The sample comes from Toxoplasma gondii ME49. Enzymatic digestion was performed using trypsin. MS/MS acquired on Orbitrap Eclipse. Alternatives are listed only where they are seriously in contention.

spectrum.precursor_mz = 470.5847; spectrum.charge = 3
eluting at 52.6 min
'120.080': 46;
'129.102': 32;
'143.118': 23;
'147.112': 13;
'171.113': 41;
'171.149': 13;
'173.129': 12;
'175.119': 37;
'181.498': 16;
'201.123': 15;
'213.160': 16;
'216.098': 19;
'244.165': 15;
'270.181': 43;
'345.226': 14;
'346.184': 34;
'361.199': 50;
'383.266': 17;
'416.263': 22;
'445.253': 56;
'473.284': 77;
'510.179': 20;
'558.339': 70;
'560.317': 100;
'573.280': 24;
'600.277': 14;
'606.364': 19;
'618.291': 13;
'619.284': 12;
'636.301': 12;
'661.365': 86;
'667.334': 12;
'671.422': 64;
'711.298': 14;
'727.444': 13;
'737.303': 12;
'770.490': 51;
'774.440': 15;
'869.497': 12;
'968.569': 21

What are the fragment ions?
120.080 -> immonium F | 175.119 -> y1 | 216.098 -> b2 | 345.226 -> y3 | 416.263 -> y4 | 473.284 -> y5 | 560.317 -> y6 | 618.291 -> b6-H2O | 636.301 -> b6 | 661.365 -> y7

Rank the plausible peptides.
NTTTAFITSGAAVR (confidence 99%)

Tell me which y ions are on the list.
y1, y3, y4, y5, y6 and y7.

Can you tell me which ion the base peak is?
You are looking at y6 at m/z 560.317, which corresponds to the last 6 residues (SGAAVR), charge 1+.

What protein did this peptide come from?
Inner membrane complex protein IMC2A (IMC2A, S8G6H2), residues 654 to 667.

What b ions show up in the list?
b2 and b6.